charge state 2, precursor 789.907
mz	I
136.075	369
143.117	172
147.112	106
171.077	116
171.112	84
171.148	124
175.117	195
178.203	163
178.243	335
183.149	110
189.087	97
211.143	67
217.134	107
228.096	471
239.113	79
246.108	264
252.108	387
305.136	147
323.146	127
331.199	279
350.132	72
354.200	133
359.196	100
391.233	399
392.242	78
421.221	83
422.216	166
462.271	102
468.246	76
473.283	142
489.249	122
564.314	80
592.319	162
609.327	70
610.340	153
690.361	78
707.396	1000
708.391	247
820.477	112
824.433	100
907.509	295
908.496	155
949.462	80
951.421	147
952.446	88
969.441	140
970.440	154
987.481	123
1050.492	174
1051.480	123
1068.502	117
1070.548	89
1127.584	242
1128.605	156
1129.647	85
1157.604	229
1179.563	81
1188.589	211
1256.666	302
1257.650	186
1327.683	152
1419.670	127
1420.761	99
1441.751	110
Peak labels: 147.112 y1 +K, 391.233 y3 +PF, 462.271 y4 +A, 609.327 y5 +F, 824.433 y7 +SQ, 987.481 y8 +Y, 1157.604 y10 +GI, 1256.666 y11 +V, 1327.683 y12 +A, 1441.751 y13 +N, 252.108 b2 +HN, 323.146 b3 +A, 422.216 b4 +V, 592.319 b6 +GI, 1188.589 b11, 305.136 b3-H2O, 952.446 b9-H2O, 136.075 imm Y
Shortlist:
* HNAVGIYSQFAPFK	99%
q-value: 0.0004 | Protein match: Uncharacterized protein (I4F81_009202, A0ACC3C8S1) | Residues: 194-207 | Residues whose order the peaks leave open: G5-I6, S8-Q9, P12-F13
Likely interfering peptide: TSGIVVDSGDGVTHTVPIYEGYSLPHAVQR (4+), giving 175.117 y1, 189.087 b2, 246.108 b3, 473.283 y4, 610.340 y5, 707.396 y6, 820.477 y7, 907.509 y8

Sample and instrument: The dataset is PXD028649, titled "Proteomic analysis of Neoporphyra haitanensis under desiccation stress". Source species: Pyropia haitanensis. Digestion protease: trypsin. MS/MS on Orbitrap Fusion Lumos, fragmentation by HCD.